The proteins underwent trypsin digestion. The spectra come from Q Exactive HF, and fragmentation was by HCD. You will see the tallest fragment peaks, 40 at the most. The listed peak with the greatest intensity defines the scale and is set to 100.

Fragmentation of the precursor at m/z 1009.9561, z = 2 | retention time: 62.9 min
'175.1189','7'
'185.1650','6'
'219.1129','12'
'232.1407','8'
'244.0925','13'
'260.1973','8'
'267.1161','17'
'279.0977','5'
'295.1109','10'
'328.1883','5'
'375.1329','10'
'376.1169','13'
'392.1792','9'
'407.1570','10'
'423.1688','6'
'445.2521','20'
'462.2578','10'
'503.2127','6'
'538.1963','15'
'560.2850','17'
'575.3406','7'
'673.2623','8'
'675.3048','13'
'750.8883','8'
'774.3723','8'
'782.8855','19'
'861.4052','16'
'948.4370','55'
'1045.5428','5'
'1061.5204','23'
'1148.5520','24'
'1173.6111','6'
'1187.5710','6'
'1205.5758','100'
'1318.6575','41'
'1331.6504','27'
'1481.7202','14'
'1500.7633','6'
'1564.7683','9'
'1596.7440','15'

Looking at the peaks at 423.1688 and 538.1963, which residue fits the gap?
For a gap of 115.0275, the match is aspartate (D), with residue mass 115.0269.

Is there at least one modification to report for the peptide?
No modifications to list.

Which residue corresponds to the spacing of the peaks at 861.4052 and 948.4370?
For a gap of 87.0318, the match is serine (S), with residue mass 87.0320.

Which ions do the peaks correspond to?
y1 175.1189; y2 232.1407; internal QD 244.0925; a2 267.1161; internal DY 279.0977; b2 295.1109; internal MQD 375.1329; internal DYL 392.1792; internal QDY 407.1570; b3 423.1688; y4 445.2521; b4 538.1963; y6 675.3048; y7 774.3723; y8 861.4052; y9 948.4370; y10 1061.5204; y11 1148.5520; y12-H2O 1187.5710; y12 1205.5758; y13 1318.6575; y14 1481.7202; y15 1596.7440

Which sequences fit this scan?
YMQDYLGSISSVDDNVGR
Certainty: near certain

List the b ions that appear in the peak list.
b2, b3 and b4.